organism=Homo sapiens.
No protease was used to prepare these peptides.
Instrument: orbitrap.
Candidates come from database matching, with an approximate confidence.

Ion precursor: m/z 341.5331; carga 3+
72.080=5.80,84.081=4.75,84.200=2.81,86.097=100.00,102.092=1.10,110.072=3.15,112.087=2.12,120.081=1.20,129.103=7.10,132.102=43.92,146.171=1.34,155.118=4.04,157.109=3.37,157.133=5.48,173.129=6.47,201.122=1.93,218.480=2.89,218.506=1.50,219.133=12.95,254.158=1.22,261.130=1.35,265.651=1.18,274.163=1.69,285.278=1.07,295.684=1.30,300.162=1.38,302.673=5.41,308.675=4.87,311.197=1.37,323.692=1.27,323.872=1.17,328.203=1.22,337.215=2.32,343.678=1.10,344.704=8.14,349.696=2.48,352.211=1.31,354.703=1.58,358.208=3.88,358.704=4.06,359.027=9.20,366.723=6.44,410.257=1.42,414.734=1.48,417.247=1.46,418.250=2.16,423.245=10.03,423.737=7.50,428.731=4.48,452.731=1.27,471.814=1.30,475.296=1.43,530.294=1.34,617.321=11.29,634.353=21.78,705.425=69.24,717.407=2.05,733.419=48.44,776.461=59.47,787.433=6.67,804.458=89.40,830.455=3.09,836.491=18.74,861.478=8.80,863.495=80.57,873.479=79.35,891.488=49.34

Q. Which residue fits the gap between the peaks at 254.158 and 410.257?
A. Measured gap 156.099 versus residue mass 156.101: a match to arginine (R).

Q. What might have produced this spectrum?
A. RPRHSVASL
Confidence in the match: 99%

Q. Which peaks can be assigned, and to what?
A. {"y1": 132.102, "y2": 219.133, "b2": 254.158, "b3": 410.257, "b4²⁺": 274.163, "b5": 634.353, "b6": 733.419, "b7": 804.458, "b8": 891.488, "y2-H2O": 201.122, "b4-NH3": 530.294, "b4-NH3²⁺": 265.651, "b5-NH3": 617.321, "b5-H2O²⁺": 308.675, "b6-H2O²⁺": 358.208, "b6-NH3²⁺": 358.704, "b7-NH3": 787.433, "b8-H2O": 873.479, "a6": 705.425, "a7": 776.461, "a8": 863.495, "imm. V": 72.080, "imm. L/I": 86.097, "imm. H": 110.072, "imm. R-NH3": 112.087}

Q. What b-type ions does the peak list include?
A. b2, b3, b4, b5, b6, b7 and b8.

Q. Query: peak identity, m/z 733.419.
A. The ion b6 gives the peak at m/z 733.419; it corresponds to the first 6 residues (RPRHSV), charge 1+.

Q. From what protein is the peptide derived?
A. Lysine-specific demethylase 5A (KDM5A, P29375), residues 966 to 974.

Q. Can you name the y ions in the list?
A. y1 and y2.